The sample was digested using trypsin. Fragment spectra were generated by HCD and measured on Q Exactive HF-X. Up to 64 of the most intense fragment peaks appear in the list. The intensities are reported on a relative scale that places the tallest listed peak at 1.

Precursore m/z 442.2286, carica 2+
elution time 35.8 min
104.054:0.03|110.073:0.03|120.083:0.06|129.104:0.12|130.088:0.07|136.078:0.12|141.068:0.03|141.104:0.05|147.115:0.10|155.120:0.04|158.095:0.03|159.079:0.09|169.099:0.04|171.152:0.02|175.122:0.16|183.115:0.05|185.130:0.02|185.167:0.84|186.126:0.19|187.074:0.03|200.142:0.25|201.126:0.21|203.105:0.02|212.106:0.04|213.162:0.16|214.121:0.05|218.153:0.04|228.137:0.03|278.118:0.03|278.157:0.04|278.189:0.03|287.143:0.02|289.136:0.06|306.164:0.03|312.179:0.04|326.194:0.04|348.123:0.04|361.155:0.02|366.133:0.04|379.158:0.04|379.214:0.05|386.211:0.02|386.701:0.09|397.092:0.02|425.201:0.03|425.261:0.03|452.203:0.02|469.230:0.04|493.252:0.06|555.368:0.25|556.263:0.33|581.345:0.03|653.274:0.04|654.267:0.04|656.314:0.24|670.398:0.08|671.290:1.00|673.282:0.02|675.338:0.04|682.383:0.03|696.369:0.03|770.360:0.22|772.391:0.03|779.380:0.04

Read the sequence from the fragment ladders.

A precursor at m/z 442.2286 with charge 2+ means a neutral mass of 882.443 Da.

y-ion ladder, read starting at the C-terminus, from H2O plus a proton (19.018):
y1 175.122: +156.104 = R
y2 306.164: +131.042 = M
y3 469.230: +163.066 = Y
y4 556.263: +87.033 = S
y5 671.290: +115.027 = D
y6 770.360: +99.070 = V
Mass difference, last y ion to MH+: 113.09 = L/I

It matches LVDSYMR, which is 882.427 Da by calculation. The steps do not tell L from I, so the letters chosen there are not shown by the ladders.

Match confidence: 99%
Assigned peaks:
mz,ion
104.054,imm(M)
136.078,imm(Y)
158.095,y1-NH3
175.122,y1
185.167,a2
213.162,b2
289.136,y2-NH3
306.164,y2
348.123,DSY-H2O internal
366.133,DSY internal
452.203,y3-NH3
469.230,y3
556.263,y4
653.274,y5-H2O
654.267,y5-NH3
671.290,y5
770.360,y6